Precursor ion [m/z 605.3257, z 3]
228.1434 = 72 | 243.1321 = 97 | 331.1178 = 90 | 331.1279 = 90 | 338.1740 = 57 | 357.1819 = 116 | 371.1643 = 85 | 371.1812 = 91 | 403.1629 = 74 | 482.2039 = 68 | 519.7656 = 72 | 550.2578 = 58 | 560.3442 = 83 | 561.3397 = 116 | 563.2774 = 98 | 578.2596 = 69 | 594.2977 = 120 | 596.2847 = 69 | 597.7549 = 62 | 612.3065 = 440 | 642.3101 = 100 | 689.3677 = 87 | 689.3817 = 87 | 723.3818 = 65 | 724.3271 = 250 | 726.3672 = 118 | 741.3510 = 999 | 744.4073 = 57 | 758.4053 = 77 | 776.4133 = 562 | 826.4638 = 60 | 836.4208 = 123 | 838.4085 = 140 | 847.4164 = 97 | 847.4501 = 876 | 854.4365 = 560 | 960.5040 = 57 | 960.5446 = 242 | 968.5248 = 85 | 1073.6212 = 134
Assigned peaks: 560.3442 [y5] | 689.3817 [y6] | 776.4133 [y7] | 847.4501 [y8] | 960.5446 [y9] | 1073.6212 [y10] | 371.1643 [b3] | 612.3065 [b5] | 741.3510 [b6] | 854.4365 [b7] | 758.4053 [y7-H2O] | 482.2039 [b4-NH3] | 594.2977 [b5-H2O] | 724.3271 [b6-NH3] | 836.4208 [b7-H2O] | 243.1321 [internal IE]
Assignment: QQNQIELIASENIVSK (confidence 99%)
Modifications: none
Molecular formula: C77H132N22O28
Calculated monoisotopic mass: 1812.9581 Da
Precursor mass error: -1.6 ppm
Bonds covered: 8 of 15
From protein: Serine hydroxymethyltransferase (glyA, Q9A8J6)
Neutral mass: 1812.955 Da
Residues whose order the peaks leave open: Q1-N3, Q4-I5, N12-K16

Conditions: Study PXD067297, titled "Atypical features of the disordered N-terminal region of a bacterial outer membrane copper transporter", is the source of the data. Sample species: Caulobacter vibrioides NA1000. Experimental condition: strain: NA1000; medium: PYE. Protease used: trypsin. The experiment used timsTOF Pro as its mass spectrometer.